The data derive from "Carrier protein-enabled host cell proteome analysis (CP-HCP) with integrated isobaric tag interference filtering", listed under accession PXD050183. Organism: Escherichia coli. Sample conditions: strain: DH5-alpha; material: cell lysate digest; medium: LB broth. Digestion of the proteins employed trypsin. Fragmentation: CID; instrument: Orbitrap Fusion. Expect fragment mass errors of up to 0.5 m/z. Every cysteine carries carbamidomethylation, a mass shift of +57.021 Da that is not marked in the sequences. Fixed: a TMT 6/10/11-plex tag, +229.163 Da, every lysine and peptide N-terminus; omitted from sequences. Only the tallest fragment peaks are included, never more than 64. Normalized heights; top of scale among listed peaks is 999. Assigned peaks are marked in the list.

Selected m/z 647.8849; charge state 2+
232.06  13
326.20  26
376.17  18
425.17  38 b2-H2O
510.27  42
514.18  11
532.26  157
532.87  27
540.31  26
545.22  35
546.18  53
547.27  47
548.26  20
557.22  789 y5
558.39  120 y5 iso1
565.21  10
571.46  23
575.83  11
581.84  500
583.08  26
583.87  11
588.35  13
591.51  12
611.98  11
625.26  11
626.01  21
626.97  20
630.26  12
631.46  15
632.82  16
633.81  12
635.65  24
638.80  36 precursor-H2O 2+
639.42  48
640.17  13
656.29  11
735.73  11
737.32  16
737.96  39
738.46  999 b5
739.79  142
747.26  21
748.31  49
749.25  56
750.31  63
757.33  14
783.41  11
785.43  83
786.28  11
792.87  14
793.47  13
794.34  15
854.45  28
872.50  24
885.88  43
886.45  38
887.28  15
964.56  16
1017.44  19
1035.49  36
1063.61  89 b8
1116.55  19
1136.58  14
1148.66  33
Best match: VNPVVPEVVN
Probability: 0.99
Modified residues: only the fixed ones; Molecular formula: C56[13C]4H100N13[15N]O17; Monoisotopic mass: 1293.7495 Da; Mass error: +4.4 ppm; Explained intensity: 49%; Bonds covered: 2 of 9; Organism: Escherichia coli; Order not fixed by the main ion series: V1-V5, P6-V8, V9-N10